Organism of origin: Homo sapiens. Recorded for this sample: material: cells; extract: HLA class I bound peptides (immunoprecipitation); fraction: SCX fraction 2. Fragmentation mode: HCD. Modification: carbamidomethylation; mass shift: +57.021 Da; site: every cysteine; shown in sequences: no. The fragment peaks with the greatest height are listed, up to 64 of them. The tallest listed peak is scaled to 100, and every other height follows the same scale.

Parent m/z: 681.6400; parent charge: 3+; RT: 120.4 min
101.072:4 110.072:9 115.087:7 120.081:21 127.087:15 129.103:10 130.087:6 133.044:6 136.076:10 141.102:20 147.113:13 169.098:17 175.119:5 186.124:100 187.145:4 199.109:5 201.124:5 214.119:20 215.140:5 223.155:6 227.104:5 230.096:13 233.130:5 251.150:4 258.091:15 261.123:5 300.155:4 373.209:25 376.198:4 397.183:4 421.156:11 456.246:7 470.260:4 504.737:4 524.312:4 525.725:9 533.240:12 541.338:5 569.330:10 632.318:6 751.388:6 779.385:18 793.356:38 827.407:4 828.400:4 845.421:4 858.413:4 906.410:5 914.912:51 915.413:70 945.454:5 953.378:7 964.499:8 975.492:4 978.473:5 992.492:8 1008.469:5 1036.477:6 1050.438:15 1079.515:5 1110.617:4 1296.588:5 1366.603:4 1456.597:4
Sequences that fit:
1. NVPNRYTFPCPYCPEK picked at isotope +1 (0.85)
Modifications: only the fixed ones | Source protein: E3 ubiquitin-protein ligase RNF114 (RNF114, Q9Y508) | Location: 134-149 | Taxon: Homo sapiens | Observed mass: 2041.898 Da (M+1 peak) | Stretches of unproven order: N1-V2, P3-T7, P11-Y12, P14-E15
Fragment annotation: 147.11 (y1) | 373.21 (y3) | 533.24 (y4) | 793.36 (y6) | 397.18 (y6 2+) | 953.38 (y7) | 1050.44 (y8) | 525.73 (y8 2+) | 914.91 (y14 2+) | 214.12 (b2) | 845.42 (b7) | 992.49 (b8) | 129.10 (y1-H2O) | 130.09 (y1-NH3) | 828.40 (b7-NH3) | 186.12 (a2) | 964.50 (a8) | 199.11 (internal PE-CO) | 227.10 (internal PE) | 230.10 (internal PC-CO) | 233.13 (internal PY-CO) | 258.09 (internal PC) | 261.12 (internal PY) | 421.16 (internal CPY) | 632.32 (internal PNRYT) | 779.39 (internal PNRYTF) | 120.08 (immonium F) | 133.04 (immonium C(cam)) | 136.08 (immonium Y) | 915.41 (y14 2+ iso1)